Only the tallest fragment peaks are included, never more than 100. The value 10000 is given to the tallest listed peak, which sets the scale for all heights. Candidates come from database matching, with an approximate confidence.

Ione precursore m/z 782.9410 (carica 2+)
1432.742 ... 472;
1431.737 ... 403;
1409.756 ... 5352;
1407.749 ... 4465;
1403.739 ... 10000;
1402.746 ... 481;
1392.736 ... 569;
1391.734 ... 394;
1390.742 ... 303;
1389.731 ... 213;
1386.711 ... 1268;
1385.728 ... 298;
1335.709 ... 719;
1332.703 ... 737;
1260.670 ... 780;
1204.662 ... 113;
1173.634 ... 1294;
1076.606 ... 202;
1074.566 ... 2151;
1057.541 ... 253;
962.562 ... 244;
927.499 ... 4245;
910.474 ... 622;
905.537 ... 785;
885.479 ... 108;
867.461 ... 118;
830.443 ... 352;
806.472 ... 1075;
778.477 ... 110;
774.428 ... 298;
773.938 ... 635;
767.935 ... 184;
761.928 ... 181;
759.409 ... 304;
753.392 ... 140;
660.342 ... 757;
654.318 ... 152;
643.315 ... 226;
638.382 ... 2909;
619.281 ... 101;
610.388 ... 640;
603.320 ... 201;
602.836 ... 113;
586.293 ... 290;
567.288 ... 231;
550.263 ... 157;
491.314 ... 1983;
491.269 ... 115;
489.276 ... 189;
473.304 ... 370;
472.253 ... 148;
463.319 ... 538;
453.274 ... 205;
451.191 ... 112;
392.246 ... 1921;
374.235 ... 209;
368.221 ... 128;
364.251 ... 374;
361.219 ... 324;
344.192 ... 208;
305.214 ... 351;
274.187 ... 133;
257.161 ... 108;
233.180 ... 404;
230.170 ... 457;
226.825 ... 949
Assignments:
mz,ion
274.19,y2
361.22,y3
489.28,y4
603.32,y5
660.34,y6
759.41,y7
830.44,y8
927.50,y9
1074.57,y10
1173.63,y11
392.25,b1
491.31,b2
638.38,b3
806.47,b5
905.54,b6
962.56,b7
1076.61,b8
1204.66,b9
257.16,y2-NH3
344.19,y3-NH3
472.25,y4-NH3
586.29,y5-NH3
643.32,y6-NH3
910.47,y9-NH3
1057.54,y10-NH3
473.30,b2-H2O
364.25,a1
463.32,a2
610.39,a3
778.48,a5
773.94,p-H2O 2+
774.43,p-NH3 2+
567.29,int PAVGNQ
305.21,intact tag
Ranking:
1) [TMTpro]-SVFPAVGNQSVR [0.99]
Modifications: a TMTpro tag on the N-terminus
Molecular formula: C63[13C]7H114N18[15N]2O20
Mass error: -1.2 ppm
Explained intensity: 45%
Bond coverage: 10 of 11
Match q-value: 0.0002
Protein: PLD phosphodiesterase domain-containing protein (Bd3603, Q6MHE6)
Neutral mass: 1563.867 Da
Order taken from the database: V11-R12

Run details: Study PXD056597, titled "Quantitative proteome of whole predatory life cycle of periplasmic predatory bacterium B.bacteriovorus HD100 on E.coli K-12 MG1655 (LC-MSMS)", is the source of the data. The material is from Bdellovibrio bacteriovorus HD100. Sample conditions: strain: HD100 and K-12 MG1655; material: cell pellet; genotype: wild type; medium: Ca/HEPES buffer. Digestion was done with trypsin. The measurements were made on Orbitrap Fusion Lumos.